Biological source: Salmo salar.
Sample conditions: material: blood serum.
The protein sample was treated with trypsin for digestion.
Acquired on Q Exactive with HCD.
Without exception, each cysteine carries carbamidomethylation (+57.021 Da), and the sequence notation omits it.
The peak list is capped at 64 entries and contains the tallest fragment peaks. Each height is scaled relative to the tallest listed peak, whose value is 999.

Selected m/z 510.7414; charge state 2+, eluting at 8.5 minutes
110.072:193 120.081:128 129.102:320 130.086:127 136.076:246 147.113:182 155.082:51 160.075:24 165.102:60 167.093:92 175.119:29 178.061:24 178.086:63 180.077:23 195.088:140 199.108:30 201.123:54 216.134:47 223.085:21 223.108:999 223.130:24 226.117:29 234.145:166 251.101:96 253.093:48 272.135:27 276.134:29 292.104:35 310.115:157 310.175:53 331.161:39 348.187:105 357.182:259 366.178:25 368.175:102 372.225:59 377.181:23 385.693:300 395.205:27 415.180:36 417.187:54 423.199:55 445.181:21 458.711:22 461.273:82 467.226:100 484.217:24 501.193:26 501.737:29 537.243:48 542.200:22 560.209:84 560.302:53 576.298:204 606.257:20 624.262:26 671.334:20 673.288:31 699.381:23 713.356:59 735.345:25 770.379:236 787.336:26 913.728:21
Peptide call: SYGHDINSK
Reliability: 0.99
Formula: C43H65N13O16
Calculated mass: 1019.4672 Da
Error: +1.0 ppm
Backbone bonds with an ion: 8 of 8
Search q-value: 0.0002
Measured neutral mass: 1019.468 Da
Residues whose order the peaks leave open: none
Fragment assignments: immonium H = 110.07, y1-H2O = 129.10, y1-NH3 = 130.09, immonium Y = 136.08, y1 = 147.11, int GH-CO = 167.09, int GH = 195.09, y2-H2O = 216.13, a2 = 223.11, y2 = 234.15, b2 = 251.10, int HD = 253.09, int GHD = 310.12, y3-NH3 = 331.16, y3 = 348.19, y6 2+ = 357.18, int HDI = 366.18, y7-NH3 2+ = 377.18, y7 2+ = 385.69, a4 = 417.19, int GHDI = 423.20, b4 = 445.18, y8-NH3 2+ = 458.71, y4 = 461.27, y8 2+ = 467.23, precursor-H2O 2+ = 501.74, b5-H2O = 542.20, b5 = 560.21, y5 = 576.30, b6 = 673.29, y6 = 713.36, y7 = 770.38, b7 = 787.34